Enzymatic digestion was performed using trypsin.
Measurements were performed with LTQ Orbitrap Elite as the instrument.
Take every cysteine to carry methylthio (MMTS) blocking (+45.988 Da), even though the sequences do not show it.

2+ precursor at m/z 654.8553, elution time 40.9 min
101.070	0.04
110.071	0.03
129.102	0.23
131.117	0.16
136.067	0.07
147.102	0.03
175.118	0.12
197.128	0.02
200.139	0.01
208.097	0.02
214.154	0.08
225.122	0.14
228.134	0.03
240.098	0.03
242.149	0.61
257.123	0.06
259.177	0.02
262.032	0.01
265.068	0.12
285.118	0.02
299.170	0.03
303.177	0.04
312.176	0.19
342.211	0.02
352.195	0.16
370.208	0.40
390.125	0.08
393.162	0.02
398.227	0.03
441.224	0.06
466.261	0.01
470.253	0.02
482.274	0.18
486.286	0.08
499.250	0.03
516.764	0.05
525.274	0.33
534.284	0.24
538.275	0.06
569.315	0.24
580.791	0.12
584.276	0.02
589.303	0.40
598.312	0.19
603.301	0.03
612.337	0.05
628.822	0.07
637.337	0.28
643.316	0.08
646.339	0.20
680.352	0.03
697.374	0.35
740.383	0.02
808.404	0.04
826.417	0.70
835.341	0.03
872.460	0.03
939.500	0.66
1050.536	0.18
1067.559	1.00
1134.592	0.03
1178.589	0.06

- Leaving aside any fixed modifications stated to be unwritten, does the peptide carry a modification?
  No, nothing to report.

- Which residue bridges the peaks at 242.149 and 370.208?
  They sit 128.059 apart, and that matches glutamine (Q) (residue mass 128.059).

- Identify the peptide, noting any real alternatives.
  1) LQQLEQSGIHR (0.99)

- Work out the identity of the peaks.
  175.118 = y1; 312.176 = y2; 569.315 = y5; 697.374 = y6; 826.417 = y7; 939.500 = y8; 470.253 = y8++; 1067.559 = y9; 534.284 = y9++; 598.312 = y10++; 242.149 = b2; 370.208 = b3; 612.337 = b5; 1134.592 = b10; 680.352 = y6-NH3; 808.404 = y7-H2O; 1050.536 = y9-NH3; 525.274 = y9-H2O++; 1178.589 = y10-NH3; 589.303 = y10-H2O++; 225.122 = b2-NH3; 352.195 = b3-H2O; 466.261 = b4-NH3; 214.154 = a2; 342.211 = a3; 646.339 = precursor-NH3++; 257.123 = internal-QQ; 499.250 = internal-QQLE; 101.070 = Imm-Q; 110.071 = Imm-H

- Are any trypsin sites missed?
  Zero missed sites.

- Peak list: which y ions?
  y1, y2, y5, y6, y7, y8, y9 and y10.

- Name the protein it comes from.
  UBA domain-containing protein (POCTA_138.1.T1440098, A0A8S1Y5H3, Paramecium octaurelia), residues 211 to 221 (not unique: other genes encoding it, 1).